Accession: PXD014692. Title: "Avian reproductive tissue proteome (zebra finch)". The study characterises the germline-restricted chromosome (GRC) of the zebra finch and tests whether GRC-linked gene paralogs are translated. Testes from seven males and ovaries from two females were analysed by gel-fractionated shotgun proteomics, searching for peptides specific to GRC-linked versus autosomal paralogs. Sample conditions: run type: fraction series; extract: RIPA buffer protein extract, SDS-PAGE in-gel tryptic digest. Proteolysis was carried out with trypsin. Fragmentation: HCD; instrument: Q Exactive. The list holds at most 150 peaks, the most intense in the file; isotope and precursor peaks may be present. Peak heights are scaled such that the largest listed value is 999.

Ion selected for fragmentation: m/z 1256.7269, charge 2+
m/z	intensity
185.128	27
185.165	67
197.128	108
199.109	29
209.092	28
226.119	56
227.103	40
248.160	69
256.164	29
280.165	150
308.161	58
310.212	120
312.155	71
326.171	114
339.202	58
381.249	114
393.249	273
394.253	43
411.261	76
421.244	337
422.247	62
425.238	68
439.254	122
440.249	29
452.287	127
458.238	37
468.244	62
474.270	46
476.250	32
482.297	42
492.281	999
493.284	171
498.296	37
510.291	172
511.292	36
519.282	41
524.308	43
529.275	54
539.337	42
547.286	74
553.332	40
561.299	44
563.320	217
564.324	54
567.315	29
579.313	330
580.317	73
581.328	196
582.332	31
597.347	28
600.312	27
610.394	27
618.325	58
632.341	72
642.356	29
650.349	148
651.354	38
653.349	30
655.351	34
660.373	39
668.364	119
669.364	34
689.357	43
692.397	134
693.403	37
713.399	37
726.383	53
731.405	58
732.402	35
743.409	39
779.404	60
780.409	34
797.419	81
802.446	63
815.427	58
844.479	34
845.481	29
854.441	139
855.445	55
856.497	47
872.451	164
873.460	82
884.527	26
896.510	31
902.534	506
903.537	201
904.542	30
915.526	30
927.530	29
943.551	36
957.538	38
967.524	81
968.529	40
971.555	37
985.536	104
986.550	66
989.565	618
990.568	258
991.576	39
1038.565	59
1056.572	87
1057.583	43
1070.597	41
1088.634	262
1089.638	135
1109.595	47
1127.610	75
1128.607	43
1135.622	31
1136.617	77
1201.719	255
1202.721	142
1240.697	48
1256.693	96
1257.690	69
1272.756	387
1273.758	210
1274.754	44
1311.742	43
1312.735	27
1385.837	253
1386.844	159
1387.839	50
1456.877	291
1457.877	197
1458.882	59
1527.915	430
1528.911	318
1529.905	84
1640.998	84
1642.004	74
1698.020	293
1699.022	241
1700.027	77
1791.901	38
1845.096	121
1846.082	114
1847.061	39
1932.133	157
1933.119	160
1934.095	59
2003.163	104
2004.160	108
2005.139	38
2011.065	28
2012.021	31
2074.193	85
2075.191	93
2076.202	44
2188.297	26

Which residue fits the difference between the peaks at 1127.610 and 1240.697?
Subtraction gives 113.087, which matches the residue mass of leucine or isoleucine (L/I) (113.084).

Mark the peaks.
248.160 y2, 492.281 y4, 579.313 y5, 692.397 y6, 902.534 y8, 989.565 y9, 1088.634 y10, 1201.719 y11, 1272.756 y12, 1385.837 y13, 1456.877 y14, 1527.915 y15, 1640.998 y16, 1698.020 y17, 1845.096 y18, 1932.133 y19, 2003.163 y20, 2074.193 y21, 227.103 b2, 326.171 b3, 439.254 b4, 510.291 b5, 581.328 b6, 668.364 b7, 815.427 b8, 872.451 b9, 985.536 b10, 1056.572 b11, 1127.610 b12, 1240.697 b13, 1311.742 b14, 474.270 y4-H2O, 561.299 y5-H2O, 884.527 y8-H2O, 971.555 y9-H2O, 209.092 b2-H2O, 308.161 b3-H2O, 421.244 b4-H2O, 563.320 b6-H2O, 650.349 b7-H2O, 797.419 b8-H2O, 854.441 b9-H2O, 967.524 b10-H2O, 1038.565 b11-H2O, 1109.595 b12-H2O, 199.109 a2, 411.261 a4, 482.297 a5, 553.332 a6, 957.538 a10, 185.128 internal-IA, 197.128 internal-PV, 256.164 internal-IAA, 310.212 internal-PVI, 381.249 internal-PVIA, 452.287 internal-PVIAA, 422.247 b4-H2O M+1, 493.284 y4 M+1, 511.292 b5 M+1, 564.324 b6-H2O M+1, 580.317 y5 M+1, 582.332 b6 M+1, 651.354 b7-H2O M+1, 669.364 b7 M+1, 693.403 y6 M+1, 855.445 b9-H2O M+1, 873.460 b9 M+1, 903.537 y8 M+1, 904.542 y8 M+2, 968.529 b10-H2O M+1, 990.568 y9 M+1, 991.576 y9 M+2, 1057.583 b11 M+1, 1089.638 y10 M+1, 1128.607 b12 M+1, 1202.721 y11 M+1, 1273.758 y12 M+1, 1274.754 y12 M+2, 1312.735 b14 M+1, 1386.844 y13 M+1, 1387.839 y13 M+2, 1457.877 y14 M+1, 1458.882 y14 M+2, 1528.911 y15 M+1, 1529.905 y15 M+2, 1642.004 y16 M+1, 1699.022 y17 M+1, 1700.027 y17 M+2, 2004.160 y20 M+1, 2075.191 y21 M+1, 2076.202 y21 M+2

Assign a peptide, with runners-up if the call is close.
EPVIAASFGIAALALVSPLLSPFTK
Assignment confidence: confident, 99%

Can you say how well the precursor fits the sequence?
The error is +1.6 ppm relative to the theoretical m/z of 1256.7249.